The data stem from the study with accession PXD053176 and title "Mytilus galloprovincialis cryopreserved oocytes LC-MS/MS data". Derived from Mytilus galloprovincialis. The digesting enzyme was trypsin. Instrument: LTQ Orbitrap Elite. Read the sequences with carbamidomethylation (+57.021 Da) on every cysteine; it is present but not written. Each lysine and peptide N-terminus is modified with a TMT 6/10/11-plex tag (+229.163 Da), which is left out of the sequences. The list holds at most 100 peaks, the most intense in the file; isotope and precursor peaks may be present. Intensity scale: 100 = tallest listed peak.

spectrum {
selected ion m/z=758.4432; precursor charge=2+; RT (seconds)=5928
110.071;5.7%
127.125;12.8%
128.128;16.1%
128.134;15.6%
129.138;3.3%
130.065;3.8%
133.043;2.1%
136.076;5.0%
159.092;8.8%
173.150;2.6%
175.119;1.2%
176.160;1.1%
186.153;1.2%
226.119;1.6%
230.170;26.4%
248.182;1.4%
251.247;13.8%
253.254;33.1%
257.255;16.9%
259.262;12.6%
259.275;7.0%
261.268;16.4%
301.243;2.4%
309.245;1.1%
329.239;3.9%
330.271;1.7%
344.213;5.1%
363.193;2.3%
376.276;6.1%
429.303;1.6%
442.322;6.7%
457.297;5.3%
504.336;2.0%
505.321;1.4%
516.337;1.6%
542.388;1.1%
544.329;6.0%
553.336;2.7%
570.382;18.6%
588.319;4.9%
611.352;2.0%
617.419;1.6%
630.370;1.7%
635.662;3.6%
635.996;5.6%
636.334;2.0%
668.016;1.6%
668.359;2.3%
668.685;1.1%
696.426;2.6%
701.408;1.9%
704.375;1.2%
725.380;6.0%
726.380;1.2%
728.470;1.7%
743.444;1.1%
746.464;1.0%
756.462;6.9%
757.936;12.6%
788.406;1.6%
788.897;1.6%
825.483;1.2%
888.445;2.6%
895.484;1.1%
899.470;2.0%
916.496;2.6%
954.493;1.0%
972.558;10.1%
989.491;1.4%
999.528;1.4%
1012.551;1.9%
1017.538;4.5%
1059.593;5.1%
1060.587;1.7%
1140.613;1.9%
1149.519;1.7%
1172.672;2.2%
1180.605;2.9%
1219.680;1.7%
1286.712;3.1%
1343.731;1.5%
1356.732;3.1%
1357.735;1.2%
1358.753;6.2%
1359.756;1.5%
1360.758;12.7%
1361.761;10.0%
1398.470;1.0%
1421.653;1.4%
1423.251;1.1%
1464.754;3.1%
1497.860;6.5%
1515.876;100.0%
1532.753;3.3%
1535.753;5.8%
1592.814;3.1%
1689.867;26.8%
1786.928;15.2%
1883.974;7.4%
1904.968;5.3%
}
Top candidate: NLSPEELQK (90%)
Mods: only the fixed ones
Formula: C61[13C]8H116N14[15N]2O21
Mass error: +0.6 ppm
Matched intensity: 37%
Backbone bonds with an ion: 7 of 8
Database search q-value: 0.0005
From protein: Eukaryotic translation initiation factor 3 subunit A (MGAL_10B047468, A0A8B6EYI6)
Protein positions: 309-317
Peaks accounted for: 127.125 tag reporter, 128.128 tag reporter, 128.134 tag reporter, 129.138 tag reporter, 230.170 intact tag, 344.213 b1, 376.276 y1, 429.303 a2, 457.297 b2, 504.336 y2, 516.337 a3, 544.329 b3, 617.419 y3, 746.464 y4, 899.470 b6, 972.558 y6, 1012.551 b7, 1059.593 y7, 1140.613 b8, 1172.672 y8, 1515.876 precursor
Another precursor seems to contribute: VIQWCTYHKDDPPPQEDDENKEK (5+, m/z 758.39): 442.322 b2, 505.321 y2, 570.382 b3, 756.462 b4, 916.496 b5, 1017.538 b6, 1180.605 b7, 1464.754 y8, 1592.814 y9, 1689.867 y10, 1786.928 y11, 1883.974 y12, 1904.968 b11